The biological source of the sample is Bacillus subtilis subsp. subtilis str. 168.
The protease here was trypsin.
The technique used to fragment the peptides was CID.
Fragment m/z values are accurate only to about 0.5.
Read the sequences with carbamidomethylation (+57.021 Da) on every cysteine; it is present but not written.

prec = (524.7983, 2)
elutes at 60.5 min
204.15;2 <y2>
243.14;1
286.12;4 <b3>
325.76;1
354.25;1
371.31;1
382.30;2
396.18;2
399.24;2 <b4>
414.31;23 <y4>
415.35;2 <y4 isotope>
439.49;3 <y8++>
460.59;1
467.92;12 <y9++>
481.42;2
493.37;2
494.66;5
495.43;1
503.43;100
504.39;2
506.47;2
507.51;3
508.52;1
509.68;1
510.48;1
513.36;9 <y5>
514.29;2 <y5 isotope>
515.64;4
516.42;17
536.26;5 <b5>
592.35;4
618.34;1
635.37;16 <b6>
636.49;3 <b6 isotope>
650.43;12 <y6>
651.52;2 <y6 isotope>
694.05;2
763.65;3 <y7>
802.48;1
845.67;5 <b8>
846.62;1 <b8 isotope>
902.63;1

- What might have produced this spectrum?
    [Carbamyl]-AGNIHVPIGK, probability 0.85

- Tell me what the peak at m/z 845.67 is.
  The peak at m/z 845.67 is the ion b8, which here means the first 8 residues (AGNIHVPI), charge 1+.

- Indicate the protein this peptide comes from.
  Large ribosomal subunit protein uL1 (rplA, Q06797), residues 168 to 177.

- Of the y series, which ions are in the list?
  y2, y4, y5, y6, y7, y8 and y9.